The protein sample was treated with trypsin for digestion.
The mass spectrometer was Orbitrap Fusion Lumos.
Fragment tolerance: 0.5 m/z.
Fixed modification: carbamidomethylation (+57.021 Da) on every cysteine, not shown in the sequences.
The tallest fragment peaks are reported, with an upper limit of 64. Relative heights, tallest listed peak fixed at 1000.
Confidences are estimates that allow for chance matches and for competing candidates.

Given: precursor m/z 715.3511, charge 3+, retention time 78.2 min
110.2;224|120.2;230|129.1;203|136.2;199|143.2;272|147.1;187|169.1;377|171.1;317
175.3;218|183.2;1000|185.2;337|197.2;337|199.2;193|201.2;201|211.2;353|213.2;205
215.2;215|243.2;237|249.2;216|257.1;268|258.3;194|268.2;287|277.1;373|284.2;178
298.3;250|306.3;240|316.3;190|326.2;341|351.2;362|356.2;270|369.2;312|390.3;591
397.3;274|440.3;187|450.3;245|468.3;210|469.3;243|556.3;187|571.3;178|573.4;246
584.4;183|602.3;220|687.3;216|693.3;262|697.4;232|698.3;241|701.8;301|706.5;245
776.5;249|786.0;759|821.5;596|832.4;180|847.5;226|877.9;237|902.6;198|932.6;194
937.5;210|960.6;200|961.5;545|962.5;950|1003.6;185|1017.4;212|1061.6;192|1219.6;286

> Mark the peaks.
y1+ at 175.3, y4+ at 556.3, y5+ at 693.3, y7+ at 937.5, y7++ at 469.3, y11++ at 701.8, y13++ at 786.0, y14++ at 821.5, y15++ at 877.9, b2+ at 277.1, b3+ at 390.3, b8++ at 440.3, b9-H2O+ at 960.6, a2+ at 249.2, H immonium at 110.2, F immonium at 120.2

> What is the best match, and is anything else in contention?
M(+15.99)ELIAPAHVDNPFHFSFR
Confidence: 99%
Competing matches: nothing close